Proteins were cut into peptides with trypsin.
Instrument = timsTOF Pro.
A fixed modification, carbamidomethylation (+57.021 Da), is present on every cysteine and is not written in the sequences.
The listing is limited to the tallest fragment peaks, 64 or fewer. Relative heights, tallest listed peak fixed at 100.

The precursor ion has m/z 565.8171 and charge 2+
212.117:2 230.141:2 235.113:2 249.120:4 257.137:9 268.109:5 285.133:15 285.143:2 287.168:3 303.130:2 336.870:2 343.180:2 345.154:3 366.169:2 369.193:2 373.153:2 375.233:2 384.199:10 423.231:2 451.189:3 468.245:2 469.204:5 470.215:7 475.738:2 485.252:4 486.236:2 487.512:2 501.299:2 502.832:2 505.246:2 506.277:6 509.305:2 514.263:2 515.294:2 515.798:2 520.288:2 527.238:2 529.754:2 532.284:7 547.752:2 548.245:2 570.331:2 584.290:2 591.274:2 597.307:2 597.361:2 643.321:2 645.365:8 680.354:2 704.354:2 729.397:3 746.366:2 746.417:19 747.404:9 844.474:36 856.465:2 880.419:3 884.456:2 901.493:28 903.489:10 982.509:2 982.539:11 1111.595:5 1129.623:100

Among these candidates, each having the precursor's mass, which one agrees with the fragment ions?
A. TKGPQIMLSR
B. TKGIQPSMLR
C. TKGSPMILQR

Chosen: A (TKGPQIMLSR).

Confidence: 99%
Assignments:
287.17  b3
375.23  y3
506.28  y4
515.29  y9 2+
515.80  y9 2+ isotope
729.40  y6-H2O
747.40  y6
844.47  y7
884.46  y8-NH3
901.49  y8